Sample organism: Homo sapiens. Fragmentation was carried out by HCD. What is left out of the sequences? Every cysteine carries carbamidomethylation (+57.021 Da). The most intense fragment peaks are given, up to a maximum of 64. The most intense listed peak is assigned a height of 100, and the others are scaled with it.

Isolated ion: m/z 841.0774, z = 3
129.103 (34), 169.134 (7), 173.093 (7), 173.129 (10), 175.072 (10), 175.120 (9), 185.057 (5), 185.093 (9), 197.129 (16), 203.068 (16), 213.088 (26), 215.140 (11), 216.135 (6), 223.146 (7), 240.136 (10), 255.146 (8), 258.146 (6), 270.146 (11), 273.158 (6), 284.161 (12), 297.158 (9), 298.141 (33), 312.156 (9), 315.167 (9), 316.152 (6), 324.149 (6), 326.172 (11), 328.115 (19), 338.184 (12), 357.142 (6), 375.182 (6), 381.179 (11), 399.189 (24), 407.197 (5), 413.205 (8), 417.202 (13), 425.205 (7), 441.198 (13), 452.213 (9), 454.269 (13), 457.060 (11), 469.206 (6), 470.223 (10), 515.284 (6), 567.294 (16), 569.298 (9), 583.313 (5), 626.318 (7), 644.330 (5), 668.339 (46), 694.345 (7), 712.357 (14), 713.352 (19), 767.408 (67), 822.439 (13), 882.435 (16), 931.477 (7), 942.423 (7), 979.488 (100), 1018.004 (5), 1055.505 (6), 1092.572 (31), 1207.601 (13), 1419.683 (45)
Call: DSLTAGN(+0.98)GIGSKPDDLPDVTTQYR
Probability correct: 98%
Chemical formula: C106H169N29O42
Mass error: +4.9 ppm
Share of listed intensity explained: 70%
Bonds covered: 14 of 23
Protein: Phospholipase B1, membrane-associated (PLB1, Q6P1J6)
Observed mass: 2520.210 Da
Order taken from the database: D1-S2, A5-N7, G8-K12, P13-D14, T21-Q22
Peak annotations: 173.09 TA internal; 175.07 a2; 175.12 y1; 185.06 b2-H2O; 185.09 PD-CO internal; 197.13 LT-H2O internal; 203.07 b2; 213.09 PD internal; 215.14 LT internal; 216.14 SK internal; 240.14 IGS-H2O internal; 255.15 GSK-H2O internal; 258.15 IGS internal; 273.16 GSK internal; 298.14 b3-H2O; 312.16 PDV internal; 315.17 GIGS internal; 316.15 b3; 326.17 DLP internal; 328.12 PDD internal; 338.18 y2; 399.19 b4-H2O; 413.21 PDVT internal; 417.20 b4; 441.20 PDDL internal; 470.22 b5-H2O; 567.29 y4; 668.34 y5; 767.41 y6; 882.44 y7; 931.48 y17^2; 979.49 y8; 1092.57 y9; 1207.60 y10; 1419.68 y12